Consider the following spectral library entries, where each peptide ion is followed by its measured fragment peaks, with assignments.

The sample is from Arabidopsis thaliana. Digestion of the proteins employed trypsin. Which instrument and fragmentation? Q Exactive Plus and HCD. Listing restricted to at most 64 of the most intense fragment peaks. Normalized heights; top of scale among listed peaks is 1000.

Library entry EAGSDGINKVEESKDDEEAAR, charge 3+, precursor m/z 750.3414
> 102.0552: 279 <a1>
> 117.0663: 109
> 129.0663: 110
> 129.1023: 616
> 136.0756: 1000
> 147.0762: 179
> 148.0604: 78
> 155.0815: 248
> 157.0610: 85
> 173.0919: 453 <a2>
> 175.0715: 133
> 175.1187: 281 <y1>
> 183.0762: 364 <b2-H2O>
> 201.0866: 191 <b2>
> 212.1028: 122
> 216.1345: 101
> 223.1080: 93
> 226.1182: 126
> 229.1177: 82
> 232.1397: 267
> 242.0767: 82
> 243.1456: 159
> 249.1079: 133
> 253.1298: 84
> 265.1180: 156
> 293.1134: 189
> 317.1938: 138 <y3>
> 320.1238: 211
> 327.1291: 110 <b4-H2O>
> 338.1376: 94
> 408.1379: 82
> 446.2355: 151 <y4>
> 460.2530: 273
> 469.2766: 161
> 559.3210: 115
> 566.2545: 83 <y10-H2O++>
> 575.2798: 185 <y5>
> 597.2853: 80
> 607.3139: 158
> 635.3119: 148
> 646.3521: 273
> 653.3220: 826
> 661.3647: 100
> 690.3031: 303 <y6>
> 692.8664: 80
> 720.3604: 189
> 732.3496: 111
> 733.3330: 102
> 744.3470: 108 <precursor-H2O+++>
> 761.3779: 691
> 790.4067: 80
> 805.3320: 456 <y7>
> 810.8799: 90
> 872.4052: 109 <b9>
> 890.4225: 444
> 895.4237: 101 <y16++>
> 933.4232: 112 <y8>
> 953.4545: 114 <b10-H2O>
> 1020.4622: 186 <y9>
> 1053.4775: 205
> 1149.4917: 88 <y10>
> 1278.5547: 203 <y11>
> 1279.5360: 139
> 1377.6080: 143 <y12>
Confidence: high

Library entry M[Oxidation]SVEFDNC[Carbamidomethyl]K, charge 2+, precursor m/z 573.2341
> 102.0554: 208 <immonium E>
> 104.0532: 90 <immonium M>
> 110.0715: 505
> 113.0712: 934
> 115.0500: 87
> 120.0808: 398 <immonium F>
> 125.0708: 128
> 129.1023: 1000 <y1-H2O>
> 130.0498: 156
> 130.0863: 402 <y1-NH3>
> 133.0430: 208 <immonium C(cam)>
> 136.0757: 388
> 141.0652: 88
> 141.1021: 428
> 143.0817: 216
> 147.0763: 175
> 147.1130: 460 <y1>
> 148.0601: 113
> 159.1128: 136
> 161.0744: 164
> 169.0971: 221
> 171.0759: 212 <b2-CH4SO>
> 175.1189: 245
> 185.0560: 149
> 187.1446: 124
> 189.0685: 148
> 197.0922: 111
> 197.1289: 89
> 201.1233: 88
> 207.0794: 311 <a2>
> 212.1027: 173
> 213.0866: 120
> 215.1379: 120
> 224.1385: 88
> 230.0767: 141
> 231.1144: 95
> 235.0749: 479 <b2>
> 242.1498: 95
> 243.1350: 115
> 249.1217: 91
> 252.1335: 253
> 270.1443: 260 <b3-CH4SO>
> 275.0801: 115
> 288.1375: 139
> 289.1322: 99 <y2-H2O>
> 290.1168: 121 <y2-NH3>
> 295.1147: 214
> 307.1428: 584 <y2>
> 334.1419: 286 <b3>
> 369.1893: 117
> 404.1597: 136 <y3-NH3>
> 421.1854: 452 <y3>
> 464.7910: 88
> 465.2884: 131
> 485.2812: 370
> 519.1874: 127 <y4-NH3>
> 536.2133: 316 <y4>
> 564.2297: 112 <precursor-H2O++>
> 648.2092: 88
> 683.2782: 473 <y5>
> 794.3127: 165 <y6-H2O>
> 795.3034: 106 <y6-NH3>
> 812.3251: 335 <y6>
> 911.3865: 113 <y7>
Confidence: high

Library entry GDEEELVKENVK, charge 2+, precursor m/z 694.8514
> 102.0556: 735 <immonium E>
> 127.0507: 428
> 129.1027: 702 <y1-H2O>
> 130.0503: 100
> 130.0868: 446 <y1-NH3>
> 145.0611: 243 <a2>
> 147.1131: 537 <y1>
> 158.0923: 82
> 173.0561: 791 <b2>
> 175.1194: 341
> 183.1135: 102
> 186.1242: 79
> 201.1236: 188
> 208.1084: 388
> 215.1403: 90
> 228.1713: 151 <y2-H2O>
> 231.0982: 111
> 240.1343: 90
> 241.0823: 417
> 243.1329: 109
> 244.0939: 135
> 245.0772: 178
> 246.1818: 166 <y2>
> 259.0930: 567
> 265.1306: 83
> 284.0886: 138 <b3-H2O>
> 302.0986: 427 <b3>
> 343.1630: 83 <internal ENV>
> 352.1137: 92
> 360.2245: 259 <y3>
> 370.1246: 142 <internal EEE-H2O>
> 372.1815: 142
> 374.1171: 90 <internal DEE>
> 388.1358: 141 <internal EEE>
> 392.1574: 76
> 413.1299: 139 <b4-H2O>
> 431.1424: 173 <b4>
> 432.2571: 82
> 443.2620: 95
> 454.2343: 172
> 471.2582: 422 <y4-H2O>
> 472.2544: 151
> 485.2831: 164
> 489.2737: 773
> 494.2736: 87
> 522.2690: 151
> 539.2947: 161
> 540.2790: 511
> 560.1864: 140 <b5>
> 570.3282: 126
> 586.3328: 165
> 599.3481: 111 <y5-H2O>
> 600.3372: 119 <y5-NH3>
> 617.3632: 647 <y5>
> 636.3476: 379
> 661.3461: 101
> 678.3691: 538
> 679.3535: 1000
> 683.4093: 79
> 716.4313: 490 <y6>
> 776.4097: 128
> 829.5206: 262 <y7>
> 958.5629: 185 <y8>
> 1087.5991: 103 <y9>
Confidence: high

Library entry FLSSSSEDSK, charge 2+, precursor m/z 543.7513
> 102.0554: 22 <immonium E>
> 103.0546: 25
> 110.0717: 27
> 113.0711: 19
> 120.0809: 1000 <immonium F>
> 129.0658: 19
> 129.1023: 199 <y1-H2O>
> 130.0864: 44 <y1-NH3>
> 131.0815: 24
> 136.0755: 30
> 147.0766: 18 <internal SS-CO>
> 147.1126: 110 <y1>
> 157.0608: 26 <internal SS-H2O>
> 157.0971: 17
> 159.0761: 19
> 169.1331: 21
> 173.1283: 21 <internal LS-CO>
> 175.0712: 31 <internal SS>
> 175.1195: 35
> 183.1123: 23 <internal LS-H2O>
> 185.0919: 16
> 185.1282: 22
> 187.1440: 17
> 197.1284: 22
> 199.0710: 24 <internal SE-H2O>
> 201.1232: 59 <internal LS>
> 216.1347: 37 <y2-H2O>
> 217.0815: 33 <internal SE>
> 218.1499: 21
> 233.1646: 455 <a2>
> 234.1446: 204 <y2>
> 244.0924: 39
> 244.1655: 65
> 246.1812: 33
> 251.1022: 30
> 261.1597: 92 <b2>
> 285.1560: 20
> 286.1028: 24
> 298.2121: 22
> 302.1342: 51
> 313.1142: 16
> 331.1246: 22
> 332.1065: 26 <internal SED>
> 348.1916: 16 <b3>
> 349.1718: 86 <y3>
> 385.1348: 17
> 401.1299: 19
> 419.1404: 34 <internal SSED>
> 460.2044: 19 <y4-H2O>
> 473.2794: 17
> 477.2478: 17
> 478.2128: 22 <y4>
> 557.1796: 18
> 565.2465: 49 <y5>
> 593.1982: 27
> 628.3368: 21
> 652.2772: 77 <y6>
> 739.3115: 59 <y7>
> 802.4009: 18
> 808.3254: 47 <y8-H2O>
> 826.3416: 279 <y8>
> 836.3229: 24
> 889.4385: 44
> 939.4265: 28 <y9>
Confidence: high